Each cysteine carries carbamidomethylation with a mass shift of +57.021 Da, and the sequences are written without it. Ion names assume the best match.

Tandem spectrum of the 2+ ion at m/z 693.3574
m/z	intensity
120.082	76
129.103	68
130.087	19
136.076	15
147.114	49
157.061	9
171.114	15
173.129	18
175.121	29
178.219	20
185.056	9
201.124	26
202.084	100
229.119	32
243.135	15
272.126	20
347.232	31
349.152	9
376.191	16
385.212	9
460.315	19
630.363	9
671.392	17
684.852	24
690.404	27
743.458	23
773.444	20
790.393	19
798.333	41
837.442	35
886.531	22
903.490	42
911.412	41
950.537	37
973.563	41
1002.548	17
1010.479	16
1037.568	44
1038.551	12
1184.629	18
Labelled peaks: 147.114 y1, 347.232 y3, 460.315 y4, 690.404 y6, 837.442 y7, 950.537 y8, 1037.568 y9, 1184.629 y10, 202.084 b2, 349.152 b3, 129.103 y1-H2O, 130.087 y1-NH3, 773.444 y7-CH4SO, 886.531 y8-CH4SO, 973.563 y9-CH4SO, 185.056 b2-NH3, 684.852 precursor-NH3^2, 173.129 internal SL-CO, 201.124 internal SL, 243.135 internal EL, 120.082 Imm-F
Match: SNFSLM(ox)TELSIK
Probability: 0.99
Not ruled out: none found
Error: +6.8 ppm; Share of listed intensity explained: 64%; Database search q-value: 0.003; Specificity: one end was not made by the enzyme

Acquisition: Experimental condition: run type: standard; material: synthetic tryptic peptide pool. Run on Orbitrap Fusion ETD, fragmented with HCD. Origin: chemical peptide synthesis.